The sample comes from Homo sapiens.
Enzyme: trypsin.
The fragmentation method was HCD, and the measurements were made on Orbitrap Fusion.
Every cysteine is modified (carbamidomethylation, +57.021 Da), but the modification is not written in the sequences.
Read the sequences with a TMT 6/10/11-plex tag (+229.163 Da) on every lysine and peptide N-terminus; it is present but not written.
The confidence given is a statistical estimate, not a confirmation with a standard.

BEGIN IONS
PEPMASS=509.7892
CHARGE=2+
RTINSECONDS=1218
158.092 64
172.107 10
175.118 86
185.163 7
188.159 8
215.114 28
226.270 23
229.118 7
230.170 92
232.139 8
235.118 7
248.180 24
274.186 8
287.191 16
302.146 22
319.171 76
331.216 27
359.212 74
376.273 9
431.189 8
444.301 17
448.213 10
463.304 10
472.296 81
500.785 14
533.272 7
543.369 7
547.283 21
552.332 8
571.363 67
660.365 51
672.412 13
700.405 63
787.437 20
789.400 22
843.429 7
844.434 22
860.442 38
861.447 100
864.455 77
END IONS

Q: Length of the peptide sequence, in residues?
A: It has 7 residues.

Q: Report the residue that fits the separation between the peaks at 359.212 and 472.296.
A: Subtraction gives 113.084, which matches the residue mass of leucine or isoleucine (L/I) (113.084).

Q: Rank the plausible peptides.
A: EIVESGR, very strong

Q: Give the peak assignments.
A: 175.118 (y1), 232.139 (y2), 319.171 (y3), 448.213 (y4), 547.283 (y5), 660.365 (y6), 359.212 (b1), 472.296 (b2), 571.363 (b3), 700.405 (b4), 787.437 (b5), 158.092 (y1-17), 215.114 (y2-17), 302.146 (y3-17), 431.189 (y4-17), 331.216 (a1), 444.301 (a2), 543.369 (a3), 672.412 (a4), 500.785 (precursor-18^2+), 229.118 (int(VE)), 230.170 (intact tag)

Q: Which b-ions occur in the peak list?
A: b1, b2, b3, b4 and b5.

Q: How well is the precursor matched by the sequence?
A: Computed m/z 509.7902, giving -1.9 ppm error.

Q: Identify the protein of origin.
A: Huntingtin-interacting protein 1-related protein (HIP1R, O75146), residues 847 to 853; it is shared, with other genes numbering 1.

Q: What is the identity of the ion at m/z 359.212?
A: The ion b1 accounts for m/z 359.212: the first residue (E), charge 1+.